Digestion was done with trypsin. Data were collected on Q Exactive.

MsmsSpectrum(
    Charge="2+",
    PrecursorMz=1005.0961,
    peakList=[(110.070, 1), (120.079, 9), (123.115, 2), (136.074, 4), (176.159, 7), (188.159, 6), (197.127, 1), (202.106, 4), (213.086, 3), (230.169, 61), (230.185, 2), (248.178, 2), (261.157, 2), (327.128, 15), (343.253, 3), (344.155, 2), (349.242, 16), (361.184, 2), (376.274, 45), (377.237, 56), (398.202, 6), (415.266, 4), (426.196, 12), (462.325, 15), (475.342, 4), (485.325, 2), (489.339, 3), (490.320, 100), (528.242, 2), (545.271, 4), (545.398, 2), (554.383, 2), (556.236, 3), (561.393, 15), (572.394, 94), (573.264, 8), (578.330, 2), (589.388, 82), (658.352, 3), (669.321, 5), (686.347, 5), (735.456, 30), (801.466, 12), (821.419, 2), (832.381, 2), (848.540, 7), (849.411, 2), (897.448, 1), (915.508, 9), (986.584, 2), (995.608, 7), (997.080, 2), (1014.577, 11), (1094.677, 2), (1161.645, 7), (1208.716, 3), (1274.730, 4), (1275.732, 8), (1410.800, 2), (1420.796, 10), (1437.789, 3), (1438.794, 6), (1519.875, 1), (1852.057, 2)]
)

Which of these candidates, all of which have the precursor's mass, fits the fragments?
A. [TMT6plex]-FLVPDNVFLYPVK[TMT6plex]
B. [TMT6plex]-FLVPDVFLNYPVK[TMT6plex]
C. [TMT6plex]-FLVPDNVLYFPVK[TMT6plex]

Choice A, [TMT6plex]-FLVPDNVFLYPVK[TMT6plex]. Matched ions (b and y): 19 for A, 13 for B and 15 for C.

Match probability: 99%
Ions assigned: 120.079 is immonium F; 136.074 is immonium Y; 197.127 is int(VP); 213.086 is int(PD); 230.169 is cleaved tag; 261.157 is int(FL); 327.128 is int(PDN); 349.242 is a1; 361.184 is int(NVF); 376.274 is y1; 377.237 is b1; 426.196 is int(VPDN); 462.325 is a2; 475.342 is y2; 490.320 is b2; 554.383 is y3-H2O; 561.393 is a3; 572.394 is y3; 573.264 is int(PDNVF); 589.388 is b3; 686.347 is int(PDNVFL); 735.456 is y4; 801.466 is b5; 848.540 is y5; 915.508 is b6; 986.584 is a7; 995.608 is y6; 1014.577 is b7; 1094.677 is y7; 1161.645 is b8; 1208.716 is y8; 1274.730 is b9; 1420.796 is y10; 1437.789 is b10; 1519.875 is y11